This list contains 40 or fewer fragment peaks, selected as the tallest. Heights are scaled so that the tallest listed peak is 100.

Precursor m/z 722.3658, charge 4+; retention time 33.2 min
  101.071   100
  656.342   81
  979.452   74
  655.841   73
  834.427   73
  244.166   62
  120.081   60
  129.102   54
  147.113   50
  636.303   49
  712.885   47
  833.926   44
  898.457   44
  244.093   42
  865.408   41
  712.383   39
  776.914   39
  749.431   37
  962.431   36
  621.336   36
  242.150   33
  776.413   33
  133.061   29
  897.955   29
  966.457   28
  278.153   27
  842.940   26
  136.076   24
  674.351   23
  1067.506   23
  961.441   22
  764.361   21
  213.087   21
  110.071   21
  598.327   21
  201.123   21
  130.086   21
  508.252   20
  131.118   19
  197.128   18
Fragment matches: 147.11 is y1 +K | 278.15 is y2 +M | 636.30 is y5 +TQE | 764.36 is y6 +Q | 865.41 is y7 +T | 979.45 is y8 +N | 242.15 is b2 +LQ | 508.25 is b4 +EH | 621.34 is b5 +L | 749.43 is b6 +K | 598.33 is b10++ | 655.84 is b11++ +D | 712.38 is b12++ +L | 776.41 is b13++ +Q | 833.93 is b14++ +D | 897.96 is b15++ +Q | 129.10 is y1-H2O | 130.09 is y1-NH3 | 961.44 is y8-H2O | 962.43 is y8-NH3 | 244.09 is QD internal | 101.07 is imm Q | 110.07 is imm H | 136.08 is imm Y | 656.34 is b11++ M+1 | 712.89 is b12++ M+1 | 776.91 is b13++ M+1 | 834.43 is b14++ M+1 | 898.46 is b15++ M+1
Possible peptides:
1) LQEHLKP[Oxidation]YAVDLQDQINTQTQEMK - moderate, 70%

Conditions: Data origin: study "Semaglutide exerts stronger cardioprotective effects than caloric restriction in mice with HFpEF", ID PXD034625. The sample is from Mus musculus. Experimental condition: material: blood plasma. Protease used: trypsin. Fragmentation used: HCD.